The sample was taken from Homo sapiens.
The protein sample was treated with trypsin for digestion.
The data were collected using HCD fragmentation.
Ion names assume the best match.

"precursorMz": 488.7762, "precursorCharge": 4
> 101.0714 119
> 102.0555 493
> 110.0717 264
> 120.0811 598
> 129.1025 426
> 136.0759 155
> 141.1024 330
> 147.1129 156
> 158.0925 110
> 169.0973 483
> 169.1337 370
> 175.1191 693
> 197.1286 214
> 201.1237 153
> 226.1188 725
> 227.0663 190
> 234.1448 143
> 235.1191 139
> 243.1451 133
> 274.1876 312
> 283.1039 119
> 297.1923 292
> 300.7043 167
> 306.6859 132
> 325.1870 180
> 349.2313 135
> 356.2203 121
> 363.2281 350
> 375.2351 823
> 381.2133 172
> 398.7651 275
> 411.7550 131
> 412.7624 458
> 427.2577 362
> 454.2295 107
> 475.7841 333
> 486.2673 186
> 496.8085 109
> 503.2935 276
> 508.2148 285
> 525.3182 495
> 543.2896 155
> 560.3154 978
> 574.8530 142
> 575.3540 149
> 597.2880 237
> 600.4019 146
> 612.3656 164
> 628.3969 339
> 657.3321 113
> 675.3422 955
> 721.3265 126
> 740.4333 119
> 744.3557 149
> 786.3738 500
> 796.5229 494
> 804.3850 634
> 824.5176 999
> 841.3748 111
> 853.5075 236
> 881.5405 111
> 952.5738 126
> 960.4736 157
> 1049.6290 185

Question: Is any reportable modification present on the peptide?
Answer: Negative.

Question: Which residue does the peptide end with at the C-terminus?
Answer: R, arginine.

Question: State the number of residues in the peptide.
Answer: Its length is 18 residues.

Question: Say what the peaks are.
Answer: 101.0714: imm(Q), 102.0555: imm(E), 141.1024: int(PA-CO), 158.0925: y1-NH3, 169.0973: int(PA), 169.1337: int(PV-CO), 175.1191: y1, 197.1286: int(PV), 201.1237: int(TV), 226.1188: int(PAG), 243.1451: y4-H2O(2+), 274.1876: y2, 325.1870: int(VPAG), 363.2281: b6(2+), 375.2351: y3, 412.7624: b7(2+), 454.2295: int(PAGVE), 486.2673: y4-NH3, 496.8085: b9(2+), 503.2935: y4, 525.3182: b10(2+), 543.2896: y5-NH3, 560.3154: y5, 574.8530: b11(2+), 575.3540: b11(2+)+i, 600.4019: a5, 628.3969: b5, 657.3321: y6-H2O, 675.3422: y6, 786.3738: y7-H2O, 796.5229: a7, 804.3850: y7, 824.5176: b7, 960.4736: y9, 1049.6290: b10

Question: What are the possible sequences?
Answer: KRVMIPVPAGVEDGQTVR (99%)

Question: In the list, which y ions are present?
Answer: y1, y2, y3, y4, y5, y6, y7 and y9.

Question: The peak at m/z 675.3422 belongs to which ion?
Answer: For m/z 675.3422, the assignment is y6: the last 6 residues (DGQTVR), charge 1+.

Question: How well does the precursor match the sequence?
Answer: The calculated m/z is 488.7741, so the error is +4.3 ppm.